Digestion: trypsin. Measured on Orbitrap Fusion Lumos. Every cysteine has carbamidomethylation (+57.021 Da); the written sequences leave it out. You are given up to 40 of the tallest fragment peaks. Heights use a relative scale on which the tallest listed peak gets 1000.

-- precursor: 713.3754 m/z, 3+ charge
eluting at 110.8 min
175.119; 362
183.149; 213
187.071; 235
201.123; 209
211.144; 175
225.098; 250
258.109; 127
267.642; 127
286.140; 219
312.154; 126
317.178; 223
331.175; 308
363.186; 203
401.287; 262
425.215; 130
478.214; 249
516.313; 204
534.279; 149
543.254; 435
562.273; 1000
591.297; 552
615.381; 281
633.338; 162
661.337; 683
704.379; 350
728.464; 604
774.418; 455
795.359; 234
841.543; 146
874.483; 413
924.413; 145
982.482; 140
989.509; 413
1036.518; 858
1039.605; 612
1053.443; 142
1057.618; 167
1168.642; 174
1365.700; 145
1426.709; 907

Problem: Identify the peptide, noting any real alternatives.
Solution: {"SHVTHVIFDLDGLILDSEK": 0.99}

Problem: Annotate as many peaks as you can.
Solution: internal VT (201.123), b2 (225.098), internal LDG (286.140), b6(2+) (331.175), y3 (363.186), b4 (425.215), y4 (478.214), a5 (534.279), b5 (562.273), y5 (591.297), b6 (661.337), y6 (704.379), b7 (774.418), y8 (874.483), y9 (989.509), b9 (1036.518)

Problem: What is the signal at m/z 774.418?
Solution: The peak at m/z 774.418 is b7: the first 7 residues (SHVTHVI), charge 1+.